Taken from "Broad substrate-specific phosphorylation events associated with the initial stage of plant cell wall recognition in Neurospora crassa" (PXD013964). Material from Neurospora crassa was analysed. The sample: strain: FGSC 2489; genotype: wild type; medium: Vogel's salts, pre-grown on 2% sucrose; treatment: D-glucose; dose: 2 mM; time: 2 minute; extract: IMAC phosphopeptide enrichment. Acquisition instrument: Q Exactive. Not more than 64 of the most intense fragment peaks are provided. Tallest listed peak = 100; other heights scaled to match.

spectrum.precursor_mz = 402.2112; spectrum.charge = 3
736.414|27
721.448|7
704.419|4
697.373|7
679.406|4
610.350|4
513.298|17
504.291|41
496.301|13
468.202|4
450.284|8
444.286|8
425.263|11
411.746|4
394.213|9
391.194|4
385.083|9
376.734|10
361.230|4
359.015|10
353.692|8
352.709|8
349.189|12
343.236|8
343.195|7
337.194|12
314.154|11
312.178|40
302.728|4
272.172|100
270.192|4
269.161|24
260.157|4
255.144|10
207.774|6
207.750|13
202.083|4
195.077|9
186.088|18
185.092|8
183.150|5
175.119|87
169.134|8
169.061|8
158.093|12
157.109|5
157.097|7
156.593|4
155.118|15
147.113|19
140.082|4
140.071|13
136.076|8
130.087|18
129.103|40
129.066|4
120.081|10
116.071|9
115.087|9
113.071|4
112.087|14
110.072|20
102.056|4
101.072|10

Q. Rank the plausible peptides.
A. VGQTPLRT[+79.9663]PR
Certainty: 0.90
Other contenders: VGQT[+79.9663]PLRTPR (0.10)

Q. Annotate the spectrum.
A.
- y1+, 175.119
- y2+, 272.172
- b2+, 157.097
- b7++, 376.734
- y1-H2O+, 157.109
- y1-NH3+, 158.093
- y2-NH3+, 255.144
- y6-H3PO4+, 721.448
- y6-H3PO4++, 361.230
- y7-H3PO4++, 411.746
- y9-H3PO4++, 504.291
- a2+, 129.103
- immonium Q, 101.072
- immonium R-NH3, 112.087

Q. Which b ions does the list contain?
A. b2 and b7.